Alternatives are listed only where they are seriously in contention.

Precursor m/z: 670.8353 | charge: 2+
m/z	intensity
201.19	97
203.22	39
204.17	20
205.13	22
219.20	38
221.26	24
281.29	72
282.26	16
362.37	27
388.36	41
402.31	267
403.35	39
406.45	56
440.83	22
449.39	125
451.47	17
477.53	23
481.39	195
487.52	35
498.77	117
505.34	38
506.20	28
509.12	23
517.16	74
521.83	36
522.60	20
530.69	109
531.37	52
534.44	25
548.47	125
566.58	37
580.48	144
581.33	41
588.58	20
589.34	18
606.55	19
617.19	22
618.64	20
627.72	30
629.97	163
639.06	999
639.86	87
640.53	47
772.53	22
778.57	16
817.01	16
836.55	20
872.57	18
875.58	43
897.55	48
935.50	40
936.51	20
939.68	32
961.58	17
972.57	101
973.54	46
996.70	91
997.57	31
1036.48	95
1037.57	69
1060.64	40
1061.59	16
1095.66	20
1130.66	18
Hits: no peptide assigned

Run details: Source organism: Rattus rattus. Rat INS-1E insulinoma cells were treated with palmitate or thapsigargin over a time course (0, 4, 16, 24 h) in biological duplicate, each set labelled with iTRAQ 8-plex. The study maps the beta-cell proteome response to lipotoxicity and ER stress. Experimental condition: material: INS-1E insulinoma cells; strain: INS-1E. Proteolysis was carried out with trypsin. Instrument used: LTQ Orbitrap Velos. Fragmentation used: CID. MS2 resolution: low (0.5 m/z tolerance).